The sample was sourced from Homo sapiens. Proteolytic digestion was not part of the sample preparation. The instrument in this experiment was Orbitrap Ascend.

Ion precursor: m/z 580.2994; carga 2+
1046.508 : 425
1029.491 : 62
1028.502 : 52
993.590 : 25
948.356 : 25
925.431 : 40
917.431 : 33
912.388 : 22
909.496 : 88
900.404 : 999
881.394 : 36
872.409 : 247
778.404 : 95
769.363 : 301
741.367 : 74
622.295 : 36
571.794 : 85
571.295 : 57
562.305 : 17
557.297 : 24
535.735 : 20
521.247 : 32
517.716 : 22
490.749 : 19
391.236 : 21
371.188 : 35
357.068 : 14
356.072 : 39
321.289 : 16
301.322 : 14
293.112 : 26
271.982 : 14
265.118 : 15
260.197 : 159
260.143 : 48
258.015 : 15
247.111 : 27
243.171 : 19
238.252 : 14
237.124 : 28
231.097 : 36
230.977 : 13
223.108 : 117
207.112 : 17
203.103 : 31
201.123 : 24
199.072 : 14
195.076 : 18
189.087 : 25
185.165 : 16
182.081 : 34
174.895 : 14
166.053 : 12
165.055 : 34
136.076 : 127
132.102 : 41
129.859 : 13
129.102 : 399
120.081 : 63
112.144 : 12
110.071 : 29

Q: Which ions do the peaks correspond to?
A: 132.10 is y1, 260.20 is y2, 391.24 is y3, 909.50 is y7, 521.25 is b4, 622.30 is b5, 769.36 is b6, 900.40 is b7, 1028.50 is b8, 243.17 is y2-NH3, 223.11 is a2, 741.37 is a6, 872.41 is a7, 571.30 is precursor-H2O++, 260.14 is int. MK, 120.08 is Imm-F, 136.08 is Imm-Y

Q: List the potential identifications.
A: SYNRTFMKL (0.99)

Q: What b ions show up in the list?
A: b4, b5, b6, b7 and b8.